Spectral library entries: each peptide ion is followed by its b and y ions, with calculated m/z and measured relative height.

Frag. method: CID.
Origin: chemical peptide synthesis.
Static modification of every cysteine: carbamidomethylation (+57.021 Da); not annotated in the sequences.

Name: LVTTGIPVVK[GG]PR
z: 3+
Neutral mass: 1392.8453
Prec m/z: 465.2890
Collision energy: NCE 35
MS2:
213.160 | 21 b2
257.658 | 2 y3 2+
272.172 | 14 y2
307.193 | 10 y4 2+
314.207 | 2 b3
405.253 | 46 y6 2+
415.255 | 2 b4
472.277 | 1 b5
490.306 | 4 y8 2+
514.310 | 9 y3
540.830 | 5 y9 2+
561.848 | 1 b10 2+
585.361 | 8 b6
591.354 | 100 y10 2+
613.378 | 16 y4
640.888 | 6 y11 2+
682.413 | 1 b7
712.446 | 2 y5
781.482 | 2 b8
809.499 | 19 y6
//

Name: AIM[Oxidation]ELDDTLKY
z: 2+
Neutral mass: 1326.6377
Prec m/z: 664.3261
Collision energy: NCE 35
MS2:
310.176 | 25 y2
320.171 | 1 y5 2+
332.164 | 15 b3
423.260 | 7 y3
434.227 | 2 y7 2+
461.206 | 12 b4
524.308 | 19 y4
572.266 | 100 y9 2+
573.789 | 79 b10 2+
574.291 | 43 b5
628.808 | 10 y10 2+
639.335 | 14 y5
689.317 | 13 b6
754.362 | 44 y6
804.344 | 9 b7
867.446 | 18 y7
905.392 | 18 b8
996.488 | 42 y8
1018.476 | 73 b9
1143.524 | 32 y9
1146.571 | 29 b10
//

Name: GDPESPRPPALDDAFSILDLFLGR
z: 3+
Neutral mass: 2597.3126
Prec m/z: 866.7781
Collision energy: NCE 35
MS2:
345.224 | 19 y3
399.151 | 3 b4
417.248 | 1 y7 2+
418.698 | 14 b8 2+
467.225 | 7 b9 2+
486.183 | 7 b5
492.293 | 59 y4
502.743 | 5 b10 2+
517.306 | 3 y9 2+
559.285 | 3 b11 2+
583.236 | 41 b6
590.840 | 4 y10 2+
605.377 | 30 y5
626.358 | 9 y11 2+
674.312 | 8 b13 2+
683.872 | 5 y12 2+
709.831 | 47 b14 2+
720.404 | 85 y6
739.337 | 11 b7
741.385 | 9 y13 2+
783.365 | 57 b15 2+
797.927 | 3 y14 2+
826.881 | 43 b16 2+
833.488 | 100 y7
836.390 | 7 b8
881.972 | 4 y16 2+
883.423 | 39 b17 2+
930.499 | 8 y17 2+
933.442 | 7 b9
939.965 | 42 b18 2+
946.572 | 32 y8
997.479 | 32 b19 2+
1004.480 | 1 b10
1033.604 | 34 y9
1054.021 | 24 b20 2+
1057.076 | 30 y19 2+
1100.592 | 20 y20 2+
1117.564 | 3 b11
1127.555 | 57 b21 2+
1180.672 | 22 y10
1184.097 | 88 b22 2+
1212.608 | 31 b23 2+
1213.639 | 24 y22 2+
1232.591 | 4 b12
1251.710 | 8 y11
1347.618 | 3 b13
1366.737 | 4 y12
1418.655 | 11 b14
1481.763 | 4 y13
//

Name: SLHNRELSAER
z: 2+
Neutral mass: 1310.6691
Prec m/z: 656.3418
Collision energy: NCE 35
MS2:
201.123 | 2 b2
288.161 | 2 y5 2+
338.182 | 13 b3
375.199 | 6 y3
425.730 | 4 b7 2+
430.733 | 2 y7 2+
452.225 | 6 b4
462.231 | 13 y4
469.246 | 15 b8 2+
487.754 | 8 y8 2+
504.765 | 6 b9 2+
556.284 | 23 y9 2+
569.286 | 19 b10 2+
575.315 | 54 y5
608.326 | 19 b5
612.826 | 8 y10 2+
704.357 | 25 y6
737.369 | 38 b6
850.453 | 17 b7
860.458 | 4 y7
937.485 | 6 b8
974.501 | 4 y8
1008.522 | 15 b9
1137.565 | 100 b10
//

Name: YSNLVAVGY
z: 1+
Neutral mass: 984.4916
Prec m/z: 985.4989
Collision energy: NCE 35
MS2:
478.230 | 2 b4
508.277 | 3 y5
577.298 | 13 b5
621.361 | 1 y6
648.335 | 29 b6
747.404 | 100 b7
804.425 | 44 b8
822.436 | 2 y8
//